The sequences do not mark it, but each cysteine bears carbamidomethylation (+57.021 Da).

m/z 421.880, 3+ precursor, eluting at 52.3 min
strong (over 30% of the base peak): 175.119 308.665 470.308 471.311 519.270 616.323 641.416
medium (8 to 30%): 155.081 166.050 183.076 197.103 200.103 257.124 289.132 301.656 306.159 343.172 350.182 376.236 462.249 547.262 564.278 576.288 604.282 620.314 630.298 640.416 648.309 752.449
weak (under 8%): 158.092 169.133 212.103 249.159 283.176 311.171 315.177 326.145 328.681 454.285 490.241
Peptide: GREFGTPGGVMR [99%]
Mods: none
Chemical formula: C53H86N18O16S
Calculated mass: 1262.6190 Da
Intensity explained: 53%
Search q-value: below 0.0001
Protein: Oligopeptide ABC transporter, periplasmic oligopeptide-binding protein (SPO0560, Q5LVY4)
Protein positions: 66-77
Taxon: Ruegeria pomeroyi
Stretches of unproven order: G1-E3, G9-V10
Explained peaks: 175.119: y1+ +R; 306.159: y2+ +M; 462.249: y4+ +GV; 519.270: y5+ +G; 616.323: y6+ +P; 308.665: y6++; 343.172: b3+ +GRE; 490.241: b4+ +F; 547.262: b5+ +G; 648.309: b6+ +T; 158.092: y1-NH3+; 289.132: y2-NH3+; 350.182: y7-H2O++; 197.103: b2-NH3+; 326.145: b3-NH3+; 630.298: b6-H2O+; 315.177: a3+; 620.314: a6+; 155.081: int(PG); 212.103: int(PGG); 311.171: int(PGGV)

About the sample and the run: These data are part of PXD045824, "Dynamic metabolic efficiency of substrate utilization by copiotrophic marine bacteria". The study's record names Alteromonas macleodii and Ruegeria pomeroyi DSS-3. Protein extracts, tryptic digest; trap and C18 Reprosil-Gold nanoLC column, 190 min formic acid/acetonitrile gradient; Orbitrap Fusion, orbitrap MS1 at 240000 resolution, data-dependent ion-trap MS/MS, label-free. Sample conditions: strain: DSS-3; material: cells; medium: glucose + acetate. enzyme=trypsin. Source instrument: Orbitrap Fusion.